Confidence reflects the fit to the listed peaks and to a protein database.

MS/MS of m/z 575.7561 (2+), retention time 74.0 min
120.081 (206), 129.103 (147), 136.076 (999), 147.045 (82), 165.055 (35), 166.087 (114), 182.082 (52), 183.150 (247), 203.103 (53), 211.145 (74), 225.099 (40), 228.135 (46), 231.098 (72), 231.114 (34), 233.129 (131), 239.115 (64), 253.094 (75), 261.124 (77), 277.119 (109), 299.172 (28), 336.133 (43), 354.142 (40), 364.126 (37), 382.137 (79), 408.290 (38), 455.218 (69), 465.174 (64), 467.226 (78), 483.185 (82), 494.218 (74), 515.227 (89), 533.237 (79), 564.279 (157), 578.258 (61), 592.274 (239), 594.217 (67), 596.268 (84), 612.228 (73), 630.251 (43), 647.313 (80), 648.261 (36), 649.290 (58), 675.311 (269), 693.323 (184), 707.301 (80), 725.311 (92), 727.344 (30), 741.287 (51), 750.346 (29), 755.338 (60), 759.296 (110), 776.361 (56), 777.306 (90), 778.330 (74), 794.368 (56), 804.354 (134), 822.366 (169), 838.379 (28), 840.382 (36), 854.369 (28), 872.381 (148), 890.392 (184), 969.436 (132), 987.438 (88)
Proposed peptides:
  YPLEDHTEF - 0.99
Chemical formula: C53H71N11O18; Precursor mass error: -0.2 ppm; Matched intensity: 64%; Bonds covered: 7 of 8; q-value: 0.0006; Protein: MAP kinase-activating death domain protein (MADD, Q8WXG6); Position in protein: 38-46; Measured neutral mass: 1149.498 Da
Fragment ions: Imm-F (120.081) | Imm-Y (136.076) | y1+ (166.087) | internal PL-CO (183.150) | internal TE-CO (203.103) | internal PL (211.145) | internal DH-CO (225.099) | internal TE (231.098) | a2+ (233.129) | internal HT (239.115) | internal DH (253.094) | b2+ (261.124) | y2-H2O+ (277.119) | internal DHT-H2O (336.133) | internal DHT (354.142) | internal EDH-H2O (364.126) | internal EDH (382.137) | internal PLED (455.218) | internal EDHT (483.185) | y4-H2O+ (515.227) | y4+ (533.237) | internal PLEDH (592.274) | y5-H2O+ (630.251) | y5+ (648.261) | internal PLEDHT (693.323) | a6+ (727.344) | b6+ (755.338) | y6-H2O+ (759.296) | y6+ (777.306) | b7-H2O+ (838.379) | y7-H2O+ (872.381) | y7+ (890.392) | y8-H2O+ (969.436) | y8+ (987.438)

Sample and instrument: The sample analysed here came from Homo sapiens. Proteolytic digestion was not part of the sample preparation. Instrument used: orbitrap.